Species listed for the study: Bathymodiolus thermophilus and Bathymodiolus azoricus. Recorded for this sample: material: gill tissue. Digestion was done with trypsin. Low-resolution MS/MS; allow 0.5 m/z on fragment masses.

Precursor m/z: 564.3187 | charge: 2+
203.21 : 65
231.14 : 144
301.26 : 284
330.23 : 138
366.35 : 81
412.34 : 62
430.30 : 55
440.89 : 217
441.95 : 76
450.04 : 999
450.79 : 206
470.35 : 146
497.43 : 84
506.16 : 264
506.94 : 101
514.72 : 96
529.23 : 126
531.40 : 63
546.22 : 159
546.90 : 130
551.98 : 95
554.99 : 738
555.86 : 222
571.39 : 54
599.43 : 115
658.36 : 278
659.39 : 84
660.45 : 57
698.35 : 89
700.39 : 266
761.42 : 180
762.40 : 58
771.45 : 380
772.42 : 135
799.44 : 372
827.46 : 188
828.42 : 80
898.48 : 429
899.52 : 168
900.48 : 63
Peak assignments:
- 301.26: y3 +PGK
- 430.30: y4 +E
- 529.23: y5 +V
- 658.36: y6 +E
- 771.45: y7 +L
- 899.52: y8 +K
- 450.04: y8(2+)
- 514.72: y9(2+) +E
- 470.35: b4
- 599.43: b5 +E
- 698.35: b6 +V
- 827.46: b7 +E
- 412.34: y4-H2O
- 571.39: a5
- 799.44: a7
- 554.99: prec-H2O(2+)
- 659.39: y6 13C
- 772.42: y7 13C
- 828.42: b7 13C
- 900.48: y8 13C
Proposed sequence: VEKLEVEPGK
Conf.: 99%
Modified residues: none
Calculated mass: 1126.6234 Da
Precursor error: -0.5 ppm
Explained intensity: 60%
Bond coverage: 7 of 9